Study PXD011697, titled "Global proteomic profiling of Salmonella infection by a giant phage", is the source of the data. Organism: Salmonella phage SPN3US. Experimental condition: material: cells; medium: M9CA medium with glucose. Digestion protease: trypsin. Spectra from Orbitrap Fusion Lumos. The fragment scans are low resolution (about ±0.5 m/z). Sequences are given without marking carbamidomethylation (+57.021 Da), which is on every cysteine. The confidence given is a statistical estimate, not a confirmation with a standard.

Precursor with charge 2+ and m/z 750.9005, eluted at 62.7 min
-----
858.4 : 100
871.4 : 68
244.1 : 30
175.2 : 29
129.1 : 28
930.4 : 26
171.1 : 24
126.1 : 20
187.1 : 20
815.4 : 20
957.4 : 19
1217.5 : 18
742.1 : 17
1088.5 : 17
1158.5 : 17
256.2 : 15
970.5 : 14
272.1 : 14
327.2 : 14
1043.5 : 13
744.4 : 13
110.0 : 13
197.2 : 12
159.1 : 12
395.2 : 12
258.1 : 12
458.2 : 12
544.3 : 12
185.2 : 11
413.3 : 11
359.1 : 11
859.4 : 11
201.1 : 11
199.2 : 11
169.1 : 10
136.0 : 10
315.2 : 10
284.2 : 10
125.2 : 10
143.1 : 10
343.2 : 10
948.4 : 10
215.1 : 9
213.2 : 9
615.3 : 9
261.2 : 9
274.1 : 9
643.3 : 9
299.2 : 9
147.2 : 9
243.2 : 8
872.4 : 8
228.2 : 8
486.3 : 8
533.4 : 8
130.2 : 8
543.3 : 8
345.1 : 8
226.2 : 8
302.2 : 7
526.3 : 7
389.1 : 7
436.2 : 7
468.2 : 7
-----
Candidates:
1) [+42.0106]-KLEMVPVECVVR [65%]
Fragment ions: 143.1 [a1]; 171.1 [b1]; 175.2 [y1]; 256.2 [a2 or y2-18]; 274.1 [y2]; 284.2 [b2]; 395.2 [b3-18]; 413.3 [b3]; 526.3 [b4-18]; 533.4 [y4]; 544.3 [b4]; 615.3 [a5]; 643.3 [b5]; 742.1 [p-18(2+)]; 858.4 [y7]; 859.4 [y7 M+1]; 957.4 [y8]; 1088.5 [y9]; 1217.5 [y10]